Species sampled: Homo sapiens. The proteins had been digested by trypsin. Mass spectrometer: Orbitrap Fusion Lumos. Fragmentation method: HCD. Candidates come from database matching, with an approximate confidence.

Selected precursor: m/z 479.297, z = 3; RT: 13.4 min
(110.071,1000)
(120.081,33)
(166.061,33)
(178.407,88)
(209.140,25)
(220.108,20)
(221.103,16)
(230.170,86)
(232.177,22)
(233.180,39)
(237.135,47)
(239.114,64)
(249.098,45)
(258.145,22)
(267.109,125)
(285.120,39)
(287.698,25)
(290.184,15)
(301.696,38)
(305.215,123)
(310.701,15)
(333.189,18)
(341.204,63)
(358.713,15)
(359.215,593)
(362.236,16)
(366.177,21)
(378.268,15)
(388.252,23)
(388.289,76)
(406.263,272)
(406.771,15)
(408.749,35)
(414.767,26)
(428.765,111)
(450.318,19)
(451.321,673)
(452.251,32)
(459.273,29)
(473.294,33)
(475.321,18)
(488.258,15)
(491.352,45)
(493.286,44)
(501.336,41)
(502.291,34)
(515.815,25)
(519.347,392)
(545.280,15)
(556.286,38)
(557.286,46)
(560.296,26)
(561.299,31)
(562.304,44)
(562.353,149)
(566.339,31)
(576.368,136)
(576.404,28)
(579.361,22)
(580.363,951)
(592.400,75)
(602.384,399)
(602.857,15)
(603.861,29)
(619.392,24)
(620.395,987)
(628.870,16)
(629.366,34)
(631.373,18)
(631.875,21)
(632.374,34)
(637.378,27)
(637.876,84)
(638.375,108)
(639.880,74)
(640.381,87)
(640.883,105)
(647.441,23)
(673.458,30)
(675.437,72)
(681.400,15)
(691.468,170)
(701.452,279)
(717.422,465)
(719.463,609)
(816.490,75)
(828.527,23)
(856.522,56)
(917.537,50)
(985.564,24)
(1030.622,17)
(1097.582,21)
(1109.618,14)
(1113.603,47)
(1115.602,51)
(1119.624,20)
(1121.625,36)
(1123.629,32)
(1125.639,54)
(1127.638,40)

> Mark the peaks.
110.07 imm(H), 620.40 b3, 580.36 y2, 451.32 y1, 719.46 b4, 359.22 y3 2+, 717.42 y3, 602.38 b3-H2O, 519.35 b2, 701.45 b4-H2O, 406.26 b1, 691.47 a4, 562.35 y2-H2O, 267.11 HE internal, 305.22 whole tag, 428.77 b5 2+, 592.40 a3, 816.49 y4, 239.11 HE-CO internal, 856.52 b5, 917.54 y5, 237.14 VH internal, 491.35 a2, 249.10 HE-H2O internal, 493.29 b6 2+, 501.34 b2-H2O, 408.75 y4 2+, 473.29 precursor-H2O 3+, 459.27 y5 2+, 515.82 y6 2+, 209.14 VH-CO internal, 985.56 b6, 828.53 a5, 366.18 VHE internal, 1030.62 y6, 378.27 a1

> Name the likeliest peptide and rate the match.
(tmtpro)-TLTVHEK(tmtpro) (very strong, 99%)

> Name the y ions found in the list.
y1, y2, y3, y4, y5 and y6.

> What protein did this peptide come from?
WD40 repeat-containing protein SMU1 (SMU1, Q2TAY7), residues 479 to 485.

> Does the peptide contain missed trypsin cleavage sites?
There are none.

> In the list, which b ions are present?
b1, b2, b3, b4, b5 and b6.